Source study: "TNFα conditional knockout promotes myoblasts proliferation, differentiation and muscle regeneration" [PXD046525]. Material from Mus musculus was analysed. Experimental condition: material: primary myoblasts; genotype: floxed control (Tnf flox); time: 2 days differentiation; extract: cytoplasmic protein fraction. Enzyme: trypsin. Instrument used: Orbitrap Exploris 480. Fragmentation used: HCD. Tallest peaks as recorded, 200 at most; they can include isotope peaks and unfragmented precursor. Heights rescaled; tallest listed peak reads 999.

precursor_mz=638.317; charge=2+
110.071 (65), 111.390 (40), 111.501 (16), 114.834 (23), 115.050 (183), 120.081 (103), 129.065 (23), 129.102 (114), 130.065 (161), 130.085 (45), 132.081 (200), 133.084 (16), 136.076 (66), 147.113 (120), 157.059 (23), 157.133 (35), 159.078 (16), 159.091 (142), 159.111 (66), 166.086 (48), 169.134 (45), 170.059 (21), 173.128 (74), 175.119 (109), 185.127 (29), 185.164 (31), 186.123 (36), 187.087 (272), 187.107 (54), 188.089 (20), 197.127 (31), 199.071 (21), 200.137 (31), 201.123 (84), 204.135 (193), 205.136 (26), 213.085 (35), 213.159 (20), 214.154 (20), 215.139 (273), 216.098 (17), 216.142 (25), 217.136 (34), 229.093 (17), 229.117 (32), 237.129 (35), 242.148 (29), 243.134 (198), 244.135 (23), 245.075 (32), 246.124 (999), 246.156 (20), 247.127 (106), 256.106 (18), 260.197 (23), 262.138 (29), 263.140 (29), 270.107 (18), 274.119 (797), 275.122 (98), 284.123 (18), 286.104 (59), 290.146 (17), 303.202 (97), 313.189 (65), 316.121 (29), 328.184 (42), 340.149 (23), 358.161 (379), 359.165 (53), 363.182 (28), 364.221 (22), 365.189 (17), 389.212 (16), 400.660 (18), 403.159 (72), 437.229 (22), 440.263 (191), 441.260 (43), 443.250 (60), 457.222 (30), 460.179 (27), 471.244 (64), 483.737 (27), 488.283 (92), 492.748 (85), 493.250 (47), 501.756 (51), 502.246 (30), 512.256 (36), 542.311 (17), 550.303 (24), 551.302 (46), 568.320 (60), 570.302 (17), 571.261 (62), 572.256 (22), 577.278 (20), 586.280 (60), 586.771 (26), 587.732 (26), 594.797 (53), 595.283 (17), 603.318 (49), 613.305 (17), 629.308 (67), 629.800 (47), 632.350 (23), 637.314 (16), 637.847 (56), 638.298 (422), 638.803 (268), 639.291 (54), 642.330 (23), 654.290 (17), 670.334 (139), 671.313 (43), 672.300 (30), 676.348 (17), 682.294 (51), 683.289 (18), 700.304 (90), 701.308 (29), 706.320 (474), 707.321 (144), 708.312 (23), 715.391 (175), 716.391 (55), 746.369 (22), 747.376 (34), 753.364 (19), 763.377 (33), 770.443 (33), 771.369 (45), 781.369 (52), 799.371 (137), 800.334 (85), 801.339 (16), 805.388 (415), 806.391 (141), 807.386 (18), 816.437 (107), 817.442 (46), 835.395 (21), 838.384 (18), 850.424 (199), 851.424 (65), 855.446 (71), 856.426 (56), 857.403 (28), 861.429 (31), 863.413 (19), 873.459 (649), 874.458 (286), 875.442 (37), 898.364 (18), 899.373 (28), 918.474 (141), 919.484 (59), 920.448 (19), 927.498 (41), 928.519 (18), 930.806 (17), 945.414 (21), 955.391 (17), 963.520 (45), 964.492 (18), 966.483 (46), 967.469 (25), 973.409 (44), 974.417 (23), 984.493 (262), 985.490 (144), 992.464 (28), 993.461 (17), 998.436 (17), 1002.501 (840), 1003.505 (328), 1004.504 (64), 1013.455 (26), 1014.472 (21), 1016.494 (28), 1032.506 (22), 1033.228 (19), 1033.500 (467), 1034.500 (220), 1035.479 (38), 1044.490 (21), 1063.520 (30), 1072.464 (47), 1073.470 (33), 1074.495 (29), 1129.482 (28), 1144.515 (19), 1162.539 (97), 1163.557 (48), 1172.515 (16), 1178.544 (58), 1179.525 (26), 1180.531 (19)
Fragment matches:
* 175.119 = y1
* 215.139 = a2
* 216.142 = a2 13C
* 243.134 = b2
* 244.135 = b2 13C
* 290.146 = y2
* 340.149 = b3-18
* 358.161 = b3
* 359.165 = b3 13C
* 389.212 = y3
* 443.250 = a4
* 471.244 = b4
* 488.283 = y4
* 586.280 = y5-17
* 629.308 = p-18^2
* 629.800 = p-17^2
* 706.320 = y6
* 707.321 = y6 13C
* 805.388 = y7
* 806.391 = y7 13C
* 918.474 = y8
* 919.484 = y8 13C
* 1033.500 = y9
* 1034.500 = y9 13C
* 1162.539 = y10
Peptide matches:
1) LEDLVCDVVDR (confident, 99%)
Molecular formula: C53H90N14O20S | Calculated mass: 1274.6177 Da | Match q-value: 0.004 | From protein: Asparagine--tRNA ligase, cytoplasmic (Nars1, Q8BP47) | Location: 365-375 | Protein's organism: Mus musculus | Precursor neutral mass: 1274.619 Da | Residues whose order the peaks leave open: C6-D7